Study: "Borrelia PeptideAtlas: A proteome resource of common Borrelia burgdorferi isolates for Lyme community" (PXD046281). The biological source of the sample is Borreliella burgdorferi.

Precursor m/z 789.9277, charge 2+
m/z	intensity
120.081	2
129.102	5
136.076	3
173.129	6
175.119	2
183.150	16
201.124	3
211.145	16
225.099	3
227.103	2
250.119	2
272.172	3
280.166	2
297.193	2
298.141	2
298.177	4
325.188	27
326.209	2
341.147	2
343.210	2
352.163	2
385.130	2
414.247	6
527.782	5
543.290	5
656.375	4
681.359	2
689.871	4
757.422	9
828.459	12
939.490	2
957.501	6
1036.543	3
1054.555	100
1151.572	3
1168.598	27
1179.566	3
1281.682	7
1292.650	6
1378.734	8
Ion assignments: 173.129 [a2], 175.119 [y1], 183.150 [internal LP-CO], 201.124 [b2], 211.145 [internal LP], 227.103 [internal PQ[Deamidated]], 272.172 [y2], 280.166 [b3-H2O], 298.141 [internal PQ[Deamidated]A], 298.177 [b3], 325.188 [internal PLN], 341.147 [internal NPQ[Deamidated]], 343.210 [y3], 414.247 [y4], 527.782 [y10^2+], 543.290 [y5], 656.375 [y6], 681.359 [y13-NH3^2+], 689.871 [y13^2+], 757.422 [y7], 828.459 [y8], 939.490 [y9-H2O], 957.501 [y9], 1054.555 [y10], 1151.572 [y11-NH3], 1168.598 [y11], 1281.682 [y12], 1378.734 [y13]
Best hit: SLPLNPQ[Deamidated]ATIEAAPR
Certainty: 99%
PTMs: deamidation on Q7
Chemical formula: C69H115N19O23
Monoisotopic mass: 1577.8413 Da
Share of listed intensity explained: 89%
Precursor neutral mass: 1577.841 Da
Stretches of unproven order: S1-L2